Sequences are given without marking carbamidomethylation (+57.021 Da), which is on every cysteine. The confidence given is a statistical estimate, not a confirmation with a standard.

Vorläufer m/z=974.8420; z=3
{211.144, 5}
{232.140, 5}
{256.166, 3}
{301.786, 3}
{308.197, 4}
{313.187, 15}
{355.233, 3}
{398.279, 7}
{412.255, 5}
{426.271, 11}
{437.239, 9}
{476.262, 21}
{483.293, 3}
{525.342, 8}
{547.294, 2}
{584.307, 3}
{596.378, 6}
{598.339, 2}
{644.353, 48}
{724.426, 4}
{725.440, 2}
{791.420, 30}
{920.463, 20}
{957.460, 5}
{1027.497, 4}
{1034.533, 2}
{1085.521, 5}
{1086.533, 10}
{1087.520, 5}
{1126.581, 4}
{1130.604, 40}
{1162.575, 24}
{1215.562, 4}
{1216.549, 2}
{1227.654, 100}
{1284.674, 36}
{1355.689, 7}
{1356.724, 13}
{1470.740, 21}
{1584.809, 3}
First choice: AALGIVAQSSNGGVNIDAGPPIEFPAPFGR
Confidence: confident, 99%
PTMs: none
Chemical formula: C131H204N36O40
Bonds covered: 16 of 29
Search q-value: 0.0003
Neutral mass: 2921.504 Da
Order taken from the database: A1-L3, Q8-G13, V14-I16, D17-A18, P21-I22, P27-F28, G29-R30
Ions assigned: 211.14 int PI | 232.14 y2 | 256.17 b3 | 308.20 int PPI | 313.19 b4 | 355.23 int ALGI | 398.28 a5 | 412.26 int IVAQ | 426.27 b5 | 437.24 int PPIE | 476.26 y4 | 525.34 b6 | 547.29 y5 | 584.31 int PPIEF | 596.38 b7 | 644.35 y6 | 791.42 y7 | 920.46 y8 | 1126.58 b13 | 1130.60 y10 | 1227.65 y11 | 1284.67 y12 | 1470.74 y14

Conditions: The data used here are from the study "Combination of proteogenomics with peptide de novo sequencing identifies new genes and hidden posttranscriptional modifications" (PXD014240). The sample was obtained from Sordaria macrospora. Protein cleavage by trypsin.